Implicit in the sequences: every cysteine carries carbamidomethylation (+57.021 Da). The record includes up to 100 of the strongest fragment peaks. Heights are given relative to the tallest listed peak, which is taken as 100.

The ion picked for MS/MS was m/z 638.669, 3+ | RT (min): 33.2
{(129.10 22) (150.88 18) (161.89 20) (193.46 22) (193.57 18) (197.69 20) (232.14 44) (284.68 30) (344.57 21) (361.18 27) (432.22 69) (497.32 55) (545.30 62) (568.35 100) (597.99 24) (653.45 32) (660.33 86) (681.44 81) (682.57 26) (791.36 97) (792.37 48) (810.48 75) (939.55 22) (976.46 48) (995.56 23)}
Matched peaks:
232.14  y2 +GR
361.18  y3 +E
432.22  y4 +A
545.30  y5 +L
660.33  y6 +D
791.36  y7 +M
976.46  y9 +GQ
497.32  b4
568.35  b5 +A
284.68  b5^2
681.44  b6 +I
810.48  b7 +E
995.56  b9 +QG
653.45  a6
Candidates:
  RVQIAIEQGQMDLAEGR (confident)
Calculated monoisotopic mass: 1912.9789 Da
Bonds covered: 12 of 16
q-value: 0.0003
Residues the ladder does not order: R1-I4, G16-R17

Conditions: The proteins underwent trypsin digestion. Recorded with HCD fragmentation (instrument: Orbitrap Exploris 480).